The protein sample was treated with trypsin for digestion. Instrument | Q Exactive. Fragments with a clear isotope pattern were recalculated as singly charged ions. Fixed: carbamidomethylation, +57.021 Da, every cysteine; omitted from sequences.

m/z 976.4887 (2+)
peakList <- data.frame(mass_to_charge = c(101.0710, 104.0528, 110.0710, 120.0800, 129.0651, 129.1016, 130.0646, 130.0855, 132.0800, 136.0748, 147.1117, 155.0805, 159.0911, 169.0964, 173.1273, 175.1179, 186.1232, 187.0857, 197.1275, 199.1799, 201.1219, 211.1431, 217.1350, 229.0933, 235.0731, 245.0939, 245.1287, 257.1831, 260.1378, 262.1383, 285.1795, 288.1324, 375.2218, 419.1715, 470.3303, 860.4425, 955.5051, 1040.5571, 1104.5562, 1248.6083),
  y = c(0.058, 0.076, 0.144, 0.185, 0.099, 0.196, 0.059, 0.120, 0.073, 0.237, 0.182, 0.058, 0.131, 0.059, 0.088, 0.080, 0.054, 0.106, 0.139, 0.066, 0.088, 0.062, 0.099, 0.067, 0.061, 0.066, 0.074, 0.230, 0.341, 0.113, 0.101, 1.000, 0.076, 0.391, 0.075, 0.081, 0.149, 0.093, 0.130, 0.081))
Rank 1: TWMIATGSPFGPM[Oxidation]AILDK (0.90)
PTMs: oxidation on M13; Error: +2.3 ppm; Backbone bonds with an ion: 8 of 17; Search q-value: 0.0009; Stretches of unproven order: T1-W2, I4-T6, G7-S8, P9-F10, G11-I15
Peaks accounted for:
  104.0528 imm M
  120.0800 imm F
  129.1016 y1-H2O
  130.0855 y1-NH3
  147.1117 y1
  155.0805 internal GP
  159.0911 imm W
  217.1350 internal MI-CO
  245.0939 internal PM[Oxidation]
  245.1287 internal MI
  260.1378 a2
  262.1383 y2
  288.1324 b2
  375.2218 y3
  419.1715 b3
  860.4425 y8
  1104.5562 y10
  1248.6083 y12